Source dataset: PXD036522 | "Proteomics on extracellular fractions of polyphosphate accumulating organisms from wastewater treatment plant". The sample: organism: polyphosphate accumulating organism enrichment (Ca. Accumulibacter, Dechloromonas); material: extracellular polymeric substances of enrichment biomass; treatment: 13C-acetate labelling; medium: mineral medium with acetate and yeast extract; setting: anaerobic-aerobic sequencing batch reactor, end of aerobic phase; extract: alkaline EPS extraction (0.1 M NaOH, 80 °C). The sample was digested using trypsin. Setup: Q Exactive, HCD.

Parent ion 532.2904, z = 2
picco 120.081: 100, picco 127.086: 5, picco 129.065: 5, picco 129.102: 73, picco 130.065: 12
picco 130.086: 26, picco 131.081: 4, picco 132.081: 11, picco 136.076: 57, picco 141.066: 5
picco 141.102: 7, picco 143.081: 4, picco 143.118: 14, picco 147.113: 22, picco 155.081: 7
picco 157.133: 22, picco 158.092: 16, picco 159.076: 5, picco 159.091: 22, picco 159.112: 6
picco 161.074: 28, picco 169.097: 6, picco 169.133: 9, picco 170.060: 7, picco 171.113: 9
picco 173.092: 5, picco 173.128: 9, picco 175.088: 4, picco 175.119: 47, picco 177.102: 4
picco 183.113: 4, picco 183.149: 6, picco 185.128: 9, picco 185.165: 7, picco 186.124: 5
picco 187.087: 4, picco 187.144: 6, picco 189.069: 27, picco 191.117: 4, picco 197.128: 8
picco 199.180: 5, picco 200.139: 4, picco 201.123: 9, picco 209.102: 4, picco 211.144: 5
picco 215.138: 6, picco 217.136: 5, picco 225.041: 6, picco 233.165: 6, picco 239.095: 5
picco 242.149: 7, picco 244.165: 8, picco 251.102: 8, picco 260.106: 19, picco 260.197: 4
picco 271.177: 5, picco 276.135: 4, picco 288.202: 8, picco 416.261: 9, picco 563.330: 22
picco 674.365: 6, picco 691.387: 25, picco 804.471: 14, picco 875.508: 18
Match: GMALQFQLR
Reliability: 99%
Modifications: none; Precursor mass error: +1.7 ppm; Bonds covered: 7 of 8; Order taken from the database: G1-M2
Peak assignments: 120.081 = F immonium | 157.133 = int. AL-28 | 158.092 = y1-17 | 161.074 = a2 | 175.119 = y1 | 185.128 = int. AL | 189.069 = b2 | 242.149 = int. LQ | 260.106 = b3 | 271.177 = y2-17 | 276.135 = int. QF | 288.202 = y2 | 416.261 = y3 | 563.330 = y4 | 674.365 = y5-17 | 691.387 = y5 | 804.471 = y6 | 875.508 = y7